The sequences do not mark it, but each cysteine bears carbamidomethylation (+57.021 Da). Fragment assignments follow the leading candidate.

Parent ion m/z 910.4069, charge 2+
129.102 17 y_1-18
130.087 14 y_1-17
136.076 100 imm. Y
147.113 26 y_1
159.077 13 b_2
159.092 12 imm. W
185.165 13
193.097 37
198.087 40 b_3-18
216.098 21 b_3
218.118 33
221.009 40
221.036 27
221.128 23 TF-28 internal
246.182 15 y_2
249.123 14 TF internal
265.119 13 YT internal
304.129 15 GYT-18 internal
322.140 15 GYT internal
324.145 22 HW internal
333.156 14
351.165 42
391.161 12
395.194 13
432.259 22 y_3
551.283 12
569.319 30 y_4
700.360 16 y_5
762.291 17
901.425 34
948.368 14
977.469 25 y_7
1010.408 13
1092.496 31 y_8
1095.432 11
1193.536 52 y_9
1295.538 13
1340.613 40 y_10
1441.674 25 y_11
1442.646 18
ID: ASGYTFTDYNMHWVK
Match probability: 99%
Modified residues: none
Molecular formula: C84H114N20O24S
Error: -2.4 ppm
Matched intensity: 62%
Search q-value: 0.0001

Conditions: Sample source (organism): Saccharomyces cerevisiae. Recorded for this sample: strain: BY4741; material: anti-HA immunoprecipitate of cell lysate; genotype: wild type; treatment: anti-HA immunoprecipitation; medium: YPD; extract: in-gel tryptic digest. Peptides were produced with trypsin as the protease. Mass spectrometer: Q Exactive HF. Fragmentation method: HCD.